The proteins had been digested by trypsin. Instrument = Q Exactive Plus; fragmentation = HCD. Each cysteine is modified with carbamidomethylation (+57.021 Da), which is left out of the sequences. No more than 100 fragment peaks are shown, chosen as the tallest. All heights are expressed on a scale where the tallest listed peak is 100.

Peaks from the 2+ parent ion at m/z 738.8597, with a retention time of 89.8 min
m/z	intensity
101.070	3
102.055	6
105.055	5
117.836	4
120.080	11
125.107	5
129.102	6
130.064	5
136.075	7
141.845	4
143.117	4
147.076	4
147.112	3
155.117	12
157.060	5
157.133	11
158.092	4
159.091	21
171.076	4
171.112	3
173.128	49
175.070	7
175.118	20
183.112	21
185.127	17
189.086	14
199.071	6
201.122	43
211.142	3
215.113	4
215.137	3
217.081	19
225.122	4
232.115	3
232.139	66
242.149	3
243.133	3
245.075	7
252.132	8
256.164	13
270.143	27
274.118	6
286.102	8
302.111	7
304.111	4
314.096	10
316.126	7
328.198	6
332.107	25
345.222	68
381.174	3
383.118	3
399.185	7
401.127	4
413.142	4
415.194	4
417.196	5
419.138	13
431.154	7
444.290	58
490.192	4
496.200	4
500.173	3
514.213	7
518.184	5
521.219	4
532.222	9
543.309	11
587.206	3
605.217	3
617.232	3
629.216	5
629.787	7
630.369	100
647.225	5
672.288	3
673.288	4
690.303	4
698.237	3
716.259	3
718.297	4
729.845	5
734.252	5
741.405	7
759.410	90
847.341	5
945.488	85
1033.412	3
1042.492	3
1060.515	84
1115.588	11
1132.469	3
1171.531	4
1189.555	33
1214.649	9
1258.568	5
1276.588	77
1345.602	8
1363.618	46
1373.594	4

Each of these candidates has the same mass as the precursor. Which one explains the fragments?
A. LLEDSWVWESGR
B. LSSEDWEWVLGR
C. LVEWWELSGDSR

B fits best. b and y ion matches: 3 for A, 17 for B and 2 for C.

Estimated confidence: 99%
Peak assignments: 630.369 = y5, 759.410 = y6, 945.488 = y7, 1060.515 = y8, 1276.588 = y10, 345.222 = y3, 232.139 = y2, 444.290 = y4, 173.128 = a2, 1363.618 = y11, 201.122 = b2, 1189.555 = y9, 270.143 = b3-H2O, 332.107 = internal-SED, 159.091 = Imm-W, 183.112 = b2-H2O, 175.118 = y1, 217.081 = internal-SE, 189.086 = internal-SE-CO, 419.138 = internal-SSED, 314.096 = internal-SED-H2O, 532.222 = b5, 1345.602 = y11-H2O, 286.102 = internal-SSE-H2O, 245.075 = internal-ED, 316.126 = internal-WE, 431.154 = internal-EDW, 399.185 = b4-H2O, 302.111 = internal-DW, 741.405 = y6-H2O, 175.070 = internal-SS, 629.787 = y10-H2O^2+, 514.213 = b5-H2O, 102.055 = Imm-E, 274.118 = internal-DW-CO, 199.071 = internal-SE-H2O, 328.198 = y3-NH3, 847.341 = b7, 729.845 = prec-H2O^2+, 417.196 = b4, 157.060 = internal-SS-H2O, 1258.568 = y10-H2O, 518.184 = internal-SEDW, 215.113 = y2-NH3, 143.117 = internal-LG-CO, 415.194 = internal-EWV, 718.297 = b6, 304.111 = internal-SSE, 158.092 = y1-NH3, 690.303 = a6, 147.076 = internal-SS-CO, 413.142 = internal-EDW-H2O, 171.112 = internal-LG, 617.232 = internal-DWEW, 1033.412 = b8
Probable second peptide in the scan: IAALYDELLVSDELKPLGEK, 3+, precursor 739.41. Ions: 147.112 = y1, 185.127 = b2, 256.164 = b3, 543.309 = y5, 1115.588 = y10, 1214.649 = y11